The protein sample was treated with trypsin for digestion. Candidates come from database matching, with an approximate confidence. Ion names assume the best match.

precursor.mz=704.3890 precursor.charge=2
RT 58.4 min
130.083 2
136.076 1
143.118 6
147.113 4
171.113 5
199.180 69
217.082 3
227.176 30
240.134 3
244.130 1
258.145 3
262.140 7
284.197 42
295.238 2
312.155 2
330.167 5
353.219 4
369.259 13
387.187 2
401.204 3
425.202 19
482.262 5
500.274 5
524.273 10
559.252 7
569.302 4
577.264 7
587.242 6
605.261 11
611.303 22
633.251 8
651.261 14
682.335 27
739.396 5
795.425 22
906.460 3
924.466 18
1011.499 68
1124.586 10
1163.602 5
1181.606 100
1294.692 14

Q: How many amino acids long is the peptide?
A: Length: 13 residues.

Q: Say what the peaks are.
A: 147.11 y1 +K, 262.14 y2 +D, 425.20 y3 +Y, 524.27 y4 +V, 611.30 y5 +S, 682.34 y6 +A, 795.43 y7 +L, 924.47 y8 +E, 1011.50 y9 +S, 1124.59 y10 +L, 1181.61 y11 +G, 1294.69 y12 +L, 227.18 b2 +IL, 284.20 b3 +G, 244.13 y2-H2O, 906.46 y8-H2O, 1163.60 y11-H2O, 199.18 a2, 143.12 int LG-CO, 171.11 int LG, 217.08 int SE, 240.13 int GLS-H2O, 258.15 int GLS, 312.16 int LSE-H2O, 330.17 int LSE, 387.19 int GLSE, 401.20 int SELA, 136.08 imm Y

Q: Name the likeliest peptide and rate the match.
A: ILGLSELASVYDK [99%]

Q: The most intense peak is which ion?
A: At m/z 1181.606: y11, corresponding to the last 11 residues (GLSELASVYDK), charge 1+.